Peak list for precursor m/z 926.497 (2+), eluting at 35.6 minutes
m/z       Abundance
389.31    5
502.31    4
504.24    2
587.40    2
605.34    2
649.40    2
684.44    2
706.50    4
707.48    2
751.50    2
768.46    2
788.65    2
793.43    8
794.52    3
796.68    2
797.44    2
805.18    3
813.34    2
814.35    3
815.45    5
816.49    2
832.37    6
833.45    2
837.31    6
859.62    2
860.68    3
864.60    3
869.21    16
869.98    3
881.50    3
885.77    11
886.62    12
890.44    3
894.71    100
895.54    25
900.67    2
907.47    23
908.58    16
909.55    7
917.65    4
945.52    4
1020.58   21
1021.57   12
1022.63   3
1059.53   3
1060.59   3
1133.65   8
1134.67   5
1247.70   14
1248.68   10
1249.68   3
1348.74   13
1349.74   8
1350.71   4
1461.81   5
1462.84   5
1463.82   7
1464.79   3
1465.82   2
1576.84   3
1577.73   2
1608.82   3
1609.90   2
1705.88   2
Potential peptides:
* DKM[+15.9949]LTNLINSGFILEK, probability 0.99
Formula: C82H138N20O26S | Bond coverage: 15 of 15 | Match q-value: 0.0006 | Protein's organism: Mycobacterium tuberculosis
Peak assignments: y3 at 389.31; y4 at 502.31; y5 at 649.40; y6 at 706.50; y7 at 793.43; y8 at 907.47; y9 at 1020.58; y10 at 1133.65; y11 at 1247.70; y12 at 1348.74; y13 at 1461.81; y14 at 1608.82; y14^2+ at 805.18; y15^2+ at 869.21; b4 at 504.24; b7 at 832.37; b8 at 945.52; b9 at 1059.53; b12 at 1350.71; b13 at 1463.82; b14 at 1576.84; b15 at 1705.88; y8-NH3 at 890.44; b5-H2O at 587.40; b7-H2O at 814.35; b7-NH3 at 815.45; y6 13C at 707.48; y7 13C at 794.52; b7-NH3 13C at 816.49; b7 13C at 833.45; y8 13C at 908.58; y9 13C at 1021.57; y10 13C at 1134.67; y11 13C at 1248.68; y12 13C at 1349.74; y13 13C at 1462.84; b13 13C at 1464.79; b14 13C at 1577.73; y14 13C at 1609.90

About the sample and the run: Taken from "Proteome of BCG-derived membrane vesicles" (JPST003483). In terms of species, the sample is from Mycobacterium tuberculosis variant bovis BCG. Sample conditions: strain: BCG; material: membrane vesicles; extract: SDS-PAGE in-gel tryptic digest. Digestion: trypsin. Acquisition was done on LTQ Orbitrap Velos Pro. Fragment tolerance: 0.5 m/z.